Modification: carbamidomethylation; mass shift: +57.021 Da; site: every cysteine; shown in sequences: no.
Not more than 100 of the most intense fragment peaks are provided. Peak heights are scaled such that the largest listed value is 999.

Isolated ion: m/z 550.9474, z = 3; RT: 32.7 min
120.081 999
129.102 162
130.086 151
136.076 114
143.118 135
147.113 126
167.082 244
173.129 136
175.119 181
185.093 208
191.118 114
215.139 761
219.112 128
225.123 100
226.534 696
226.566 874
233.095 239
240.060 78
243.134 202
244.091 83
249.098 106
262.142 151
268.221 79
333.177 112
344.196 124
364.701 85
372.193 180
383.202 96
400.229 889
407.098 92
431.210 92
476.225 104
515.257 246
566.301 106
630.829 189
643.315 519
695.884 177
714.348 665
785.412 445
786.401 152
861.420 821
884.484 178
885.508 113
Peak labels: 147.113 [y1+ +K] | 262.142 [y2+ +D] | 333.177 [y3+ +A] | 364.701 [y7++] | 785.412 [y8+ +G] | 884.484 [y9+ +V] | 695.884 [y13++] | 129.102 [y1-H2O+] | 130.086 [y1-NH3+] | 566.301 [y11-H2O++] | 630.829 [y12-NH3++] | 233.095 [a2+]
First choice: EMIQQHVGPANLADK
Conf.: 99%
Chemical formula: C70H115N21O23S
Monoisotopic mass: 1649.8195 Da
Precursor error: +0.5 ppm
Explained intensity: 19%
Bond coverage: 7 of 14
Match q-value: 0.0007
Neutral mass: 1649.820 Da

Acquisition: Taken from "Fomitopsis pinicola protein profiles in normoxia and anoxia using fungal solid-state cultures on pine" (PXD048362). Organism: Fomitopsis pinicola. The protease here was trypsin. Mass spectrometer used: Orbitrap Exploris 480.